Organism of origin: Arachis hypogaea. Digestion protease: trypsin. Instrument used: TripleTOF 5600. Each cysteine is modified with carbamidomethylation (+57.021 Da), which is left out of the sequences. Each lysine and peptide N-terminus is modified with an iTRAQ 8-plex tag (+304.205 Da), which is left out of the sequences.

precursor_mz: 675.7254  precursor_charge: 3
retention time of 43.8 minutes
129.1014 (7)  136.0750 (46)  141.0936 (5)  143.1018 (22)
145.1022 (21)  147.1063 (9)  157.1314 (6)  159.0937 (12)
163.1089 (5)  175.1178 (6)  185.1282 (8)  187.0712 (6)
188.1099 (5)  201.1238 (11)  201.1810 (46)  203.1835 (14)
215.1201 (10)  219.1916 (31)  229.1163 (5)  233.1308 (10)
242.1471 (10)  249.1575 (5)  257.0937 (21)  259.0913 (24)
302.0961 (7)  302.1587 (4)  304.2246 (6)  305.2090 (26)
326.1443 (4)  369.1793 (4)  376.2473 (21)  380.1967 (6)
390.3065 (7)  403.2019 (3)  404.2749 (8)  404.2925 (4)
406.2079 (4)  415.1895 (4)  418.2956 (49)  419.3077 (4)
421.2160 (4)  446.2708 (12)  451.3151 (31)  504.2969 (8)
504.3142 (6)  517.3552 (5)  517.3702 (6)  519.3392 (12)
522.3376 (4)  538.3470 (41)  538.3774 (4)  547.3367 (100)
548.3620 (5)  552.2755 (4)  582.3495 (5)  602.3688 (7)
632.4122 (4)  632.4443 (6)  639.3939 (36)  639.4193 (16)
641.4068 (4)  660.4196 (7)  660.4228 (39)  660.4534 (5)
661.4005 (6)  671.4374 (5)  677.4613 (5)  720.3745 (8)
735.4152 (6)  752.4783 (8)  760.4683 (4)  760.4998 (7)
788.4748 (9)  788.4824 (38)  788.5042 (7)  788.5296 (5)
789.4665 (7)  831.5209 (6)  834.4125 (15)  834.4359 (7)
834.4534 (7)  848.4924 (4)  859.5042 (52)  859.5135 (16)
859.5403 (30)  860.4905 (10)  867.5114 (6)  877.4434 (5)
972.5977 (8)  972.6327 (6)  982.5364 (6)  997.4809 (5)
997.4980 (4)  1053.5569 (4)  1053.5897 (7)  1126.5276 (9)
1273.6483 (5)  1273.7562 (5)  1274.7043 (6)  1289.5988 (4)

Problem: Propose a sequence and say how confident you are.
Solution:
#1 LEIQAIADDITSK (confidence 99%)

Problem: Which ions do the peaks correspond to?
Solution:
y1	451.3151
y2	538.3470
y3	639.3939
y4	752.4783
y5	867.5114
y6	982.5364
y7	1053.5569
b1	418.2956
b2	547.3367
b3	660.4228
b4	788.4824
b5	859.5135
b6	972.5977
a2	519.3392
a5	831.5209
int. ADD	302.0961
whole tag	305.2090